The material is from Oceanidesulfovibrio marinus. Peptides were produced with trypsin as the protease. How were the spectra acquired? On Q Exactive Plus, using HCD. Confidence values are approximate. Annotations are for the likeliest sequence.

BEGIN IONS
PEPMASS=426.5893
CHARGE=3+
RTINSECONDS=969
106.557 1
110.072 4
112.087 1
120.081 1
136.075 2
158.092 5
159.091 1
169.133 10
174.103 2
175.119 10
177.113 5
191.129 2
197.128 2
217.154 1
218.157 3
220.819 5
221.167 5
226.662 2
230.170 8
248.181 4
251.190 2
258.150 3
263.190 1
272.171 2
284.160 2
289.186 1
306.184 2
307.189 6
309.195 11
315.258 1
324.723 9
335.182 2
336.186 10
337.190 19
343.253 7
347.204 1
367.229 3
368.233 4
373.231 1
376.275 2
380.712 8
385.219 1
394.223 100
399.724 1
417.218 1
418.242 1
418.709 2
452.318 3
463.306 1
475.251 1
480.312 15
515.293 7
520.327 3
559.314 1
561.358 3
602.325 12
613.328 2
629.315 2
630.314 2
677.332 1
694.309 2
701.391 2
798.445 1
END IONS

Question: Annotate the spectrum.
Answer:
110.072 → immonium H
112.087 → immonium R-NH3
158.092 → y1-NH3
174.103 → y3++
175.119 → y1
230.170 → cleaved tag
258.150 → y5++
284.160 → int PVS
289.186 → b3++
315.258 → a1
343.253 → b1
347.204 → y3
373.231 → b5-H2O++
399.724 → y8++
418.242 → y4
452.318 → a2
480.312 → b2
515.293 → y5
602.325 → y6
701.391 → y7
798.445 → y8

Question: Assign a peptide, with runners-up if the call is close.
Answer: [+229.1629]-LHPVSPATAR
Probability correct: 0.99

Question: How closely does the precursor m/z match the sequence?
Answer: With a calculated m/z of 426.5891, the error comes to +0.5 ppm.

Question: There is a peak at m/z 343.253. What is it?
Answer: For m/z 343.253, the assignment is b1: the first residue (L), charge 1+.

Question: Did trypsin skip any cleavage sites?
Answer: The peptide contains none.